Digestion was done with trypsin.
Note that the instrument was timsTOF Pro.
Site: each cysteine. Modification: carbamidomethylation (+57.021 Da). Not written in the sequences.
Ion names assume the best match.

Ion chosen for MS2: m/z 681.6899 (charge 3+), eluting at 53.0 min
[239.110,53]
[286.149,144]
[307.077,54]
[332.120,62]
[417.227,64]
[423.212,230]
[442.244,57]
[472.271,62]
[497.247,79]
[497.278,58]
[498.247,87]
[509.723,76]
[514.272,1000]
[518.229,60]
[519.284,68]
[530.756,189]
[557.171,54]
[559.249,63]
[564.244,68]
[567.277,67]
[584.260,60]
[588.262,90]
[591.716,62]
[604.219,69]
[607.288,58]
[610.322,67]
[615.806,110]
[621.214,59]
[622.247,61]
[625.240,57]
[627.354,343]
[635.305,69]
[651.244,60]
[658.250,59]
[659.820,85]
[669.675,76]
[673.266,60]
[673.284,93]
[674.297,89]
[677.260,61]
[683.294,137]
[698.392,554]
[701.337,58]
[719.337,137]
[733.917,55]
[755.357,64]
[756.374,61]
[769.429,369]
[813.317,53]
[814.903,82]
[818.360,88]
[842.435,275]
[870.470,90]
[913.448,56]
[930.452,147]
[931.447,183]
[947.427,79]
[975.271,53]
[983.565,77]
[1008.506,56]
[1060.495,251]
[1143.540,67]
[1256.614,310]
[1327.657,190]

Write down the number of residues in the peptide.
The peptide has 18 residues.

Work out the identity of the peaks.
- 417.227: y3 +NQR
- 514.272: y4 +P
- 627.354: y5 +L
- 698.392: y6 +A
- 769.429: y7 +A
- 870.470: y8 +T
- 983.565: y9 +L
- 818.360: b7
- 931.447: b8 +I
- 1060.495: b9 +E
- 530.756: b9++
- 286.149: y2-NH3
- 497.247: y4-NH3
- 610.322: y5-NH3
- 913.448: b8-H2O
- 1256.614: b11-H2O
- 1327.657: b12-H2O

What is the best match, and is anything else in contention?
VMNSEKEIELTAALPNQR
Estimated confidence: 99%

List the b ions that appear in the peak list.
b7, b8 and b9.

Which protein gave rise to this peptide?
Vitellogenin domain-containing protein (LOC109050330, A0A8C1Z631, Cyprinus carpio), residues 1324 to 1341 (other genes whose proteins hold it: 1).

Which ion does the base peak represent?
That peak, m/z 514.272, is y4: the last 4 residues (PNQR), charge 1+.

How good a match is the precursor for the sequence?
The computed m/z is 681.6895; the error is therefore +0.6 ppm.